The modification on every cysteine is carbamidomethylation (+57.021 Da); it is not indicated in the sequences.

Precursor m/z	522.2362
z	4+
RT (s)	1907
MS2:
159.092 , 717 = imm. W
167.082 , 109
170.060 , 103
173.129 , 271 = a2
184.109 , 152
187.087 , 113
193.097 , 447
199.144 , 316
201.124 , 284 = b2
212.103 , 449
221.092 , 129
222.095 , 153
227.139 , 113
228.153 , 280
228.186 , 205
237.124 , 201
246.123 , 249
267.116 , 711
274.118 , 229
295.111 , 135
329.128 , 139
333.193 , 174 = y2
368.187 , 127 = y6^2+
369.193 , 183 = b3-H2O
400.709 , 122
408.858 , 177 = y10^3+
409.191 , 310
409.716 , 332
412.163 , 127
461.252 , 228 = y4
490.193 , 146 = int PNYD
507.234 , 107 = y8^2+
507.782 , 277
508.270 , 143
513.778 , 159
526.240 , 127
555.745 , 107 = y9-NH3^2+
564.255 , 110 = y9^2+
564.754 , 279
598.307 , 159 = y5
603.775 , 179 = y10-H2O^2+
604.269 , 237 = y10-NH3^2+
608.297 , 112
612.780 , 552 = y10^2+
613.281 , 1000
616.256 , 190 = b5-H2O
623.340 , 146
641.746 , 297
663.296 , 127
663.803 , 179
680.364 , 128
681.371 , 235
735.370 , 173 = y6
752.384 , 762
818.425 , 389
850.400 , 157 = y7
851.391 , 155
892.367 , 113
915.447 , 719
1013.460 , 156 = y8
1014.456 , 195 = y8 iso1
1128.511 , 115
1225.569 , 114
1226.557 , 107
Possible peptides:
* ISWCSVT(+27.99)PNYDHHGAWK 0.45
* ISWCS(+27.99)VTPNYDHHGAWK 0.35
Positional isomers that this scan does not fully resolve.

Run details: The sample was prepared from Equus caballus. Recorded for this sample: material: spermatozoa (semen pellet). The enzyme used for digestion was trypsin. The instrument in this experiment was Q Exactive HF; ions were fragmented by HCD.